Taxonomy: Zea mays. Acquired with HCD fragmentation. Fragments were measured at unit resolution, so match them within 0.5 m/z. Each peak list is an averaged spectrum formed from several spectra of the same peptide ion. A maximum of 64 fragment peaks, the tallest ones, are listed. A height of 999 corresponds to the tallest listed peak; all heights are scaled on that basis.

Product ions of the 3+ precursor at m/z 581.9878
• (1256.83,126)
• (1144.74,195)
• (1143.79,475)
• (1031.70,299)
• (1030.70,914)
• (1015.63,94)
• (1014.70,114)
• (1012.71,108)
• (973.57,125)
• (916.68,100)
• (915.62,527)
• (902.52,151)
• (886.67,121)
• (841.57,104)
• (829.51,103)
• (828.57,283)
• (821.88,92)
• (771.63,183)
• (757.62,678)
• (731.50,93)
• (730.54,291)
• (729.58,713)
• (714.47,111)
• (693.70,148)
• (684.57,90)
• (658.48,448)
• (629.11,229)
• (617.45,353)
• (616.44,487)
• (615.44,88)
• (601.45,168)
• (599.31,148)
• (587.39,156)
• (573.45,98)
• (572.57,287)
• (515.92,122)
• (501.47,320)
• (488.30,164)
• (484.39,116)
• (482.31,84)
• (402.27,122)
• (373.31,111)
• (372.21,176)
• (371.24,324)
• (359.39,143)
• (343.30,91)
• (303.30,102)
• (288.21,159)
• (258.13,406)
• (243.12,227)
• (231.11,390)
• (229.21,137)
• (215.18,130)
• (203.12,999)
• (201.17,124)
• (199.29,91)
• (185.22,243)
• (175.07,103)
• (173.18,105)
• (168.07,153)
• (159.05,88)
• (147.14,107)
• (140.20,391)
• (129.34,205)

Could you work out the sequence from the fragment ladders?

At charge 3+, a precursor m/z of 581.9878 gives a neutral mass of 1742.942 Da.

y ladder (C-terminus first), start = water + proton (19.018):
y1 147.14: +128.12 = K/Q
y2 303.30: +156.16 = R
y3 402.27: +98.97 = V
y4 501.47: +99.20 = V
y5 616.44: +114.97 = D
y6 729.58: +113.14 = L/I
y7 828.57: +98.99 = V
y8 915.62: +87.05 = S
y9 1030.70: +115.08 = D
y10 1143.79: +113.09 = L/I
y11 1256.83: +113.04 = L/I
Step from the last y ion to MH+: 487.12 = a stretch of undetermined residues

The b series goes from the N-terminus, and its starting value is a proton (1.007):
b2 231.11: +230.10 = a gap that could be D + D, or E + T, or M + V
b3 288.21: +57.10 = G
b4 359.39: +71.18 = A
b5 488.30: +128.91 = E
b6 601.45: +113.15 = L/I
b7 714.47: +113.02 = L/I

Putting the steps together: {230.10}GAELLDSVLDVVR(K/Q). This is not a full sequence. Read L as L or I.

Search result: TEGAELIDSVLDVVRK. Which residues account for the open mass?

The gap of 230.10 is TE, calculated 230.090.
Peptide mass: 1742.941 Da (calculated).

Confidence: near certain
Annotated peaks:
ion	m/z
y1	147.14
y2	303.30
y3	402.27
y4	501.47
y5	616.44
y6	729.58
y7	828.57
y8	915.62
y9	1030.70
y9²⁺	515.92
y10	1143.79
y10²⁺	572.57
y11	1256.83
y11²⁺	629.11
y12²⁺	693.70
y14²⁺	757.62
y15²⁺	821.88
b2	231.11
b3	288.21
b4	359.39
b5	488.30
b6	601.45
b7	714.47
y4-NH3	484.39
a2	203.12
y6 iso1	730.54
y8 iso1	916.68
y9 iso1	1031.70
y10 iso1	1144.74